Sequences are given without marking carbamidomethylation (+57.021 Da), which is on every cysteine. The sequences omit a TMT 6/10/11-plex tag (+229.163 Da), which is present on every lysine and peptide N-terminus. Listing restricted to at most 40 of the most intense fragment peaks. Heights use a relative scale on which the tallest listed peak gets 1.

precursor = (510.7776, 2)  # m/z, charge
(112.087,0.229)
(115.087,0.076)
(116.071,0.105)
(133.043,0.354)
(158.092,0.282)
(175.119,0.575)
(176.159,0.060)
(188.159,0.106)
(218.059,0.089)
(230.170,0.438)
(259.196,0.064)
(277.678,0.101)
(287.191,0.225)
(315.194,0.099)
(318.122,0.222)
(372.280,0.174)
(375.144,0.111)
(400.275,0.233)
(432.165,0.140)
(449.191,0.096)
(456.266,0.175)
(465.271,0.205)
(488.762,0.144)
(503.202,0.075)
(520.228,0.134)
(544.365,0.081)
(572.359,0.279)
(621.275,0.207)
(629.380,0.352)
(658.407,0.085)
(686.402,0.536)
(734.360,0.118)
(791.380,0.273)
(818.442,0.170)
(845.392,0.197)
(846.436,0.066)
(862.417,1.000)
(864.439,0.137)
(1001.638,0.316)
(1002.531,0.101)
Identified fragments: 175.119 (y1+ +R) | 449.191 (y4+ +GGC) | 520.228 (y5+ +A) | 621.275 (y6+ +T) | 734.360 (y7+ +L) | 287.191 (b1+ +G) | 400.275 (b2+ +L) | 572.359 (b4+ +TA) | 629.380 (b5+ +G) | 686.402 (b6+ +G) | 846.436 (b7+ +C) | 158.092 (y1-NH3+) | 318.122 (y2-NH3+) | 375.144 (y3-NH3+) | 432.165 (y4-NH3+) | 503.202 (y5-NH3+) | 259.196 (a1+) | 372.280 (a2+) | 544.365 (a4+) | 658.407 (a6+) | 818.442 (a7+) | 218.059 (GC internal) | 112.087 (imm R-NH3) | 133.043 (imm C(cam)) | 230.170 (whole tag)
Hits:
#1 GLTAGGCR | 0.99
Mods: only the fixed ones; Molecular formula: C38[13C]4H74N13[15N]O13S; Mass error: +2.1 ppm; From protein: Uncharacterized protein (NEMVEDRAFT_v1g243450, A7S7W7); Location: 346-353; Measured neutral mass: 1019.541 Da; Order not fixed by the main ion series: none

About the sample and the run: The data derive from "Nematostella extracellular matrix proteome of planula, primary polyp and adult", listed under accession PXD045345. Organism: Nematostella vectensis. Experimental condition: material: decellularized mesoglea (extracellular matrix). Enzyme: trypsin. The instrument in this experiment was Q Exactive.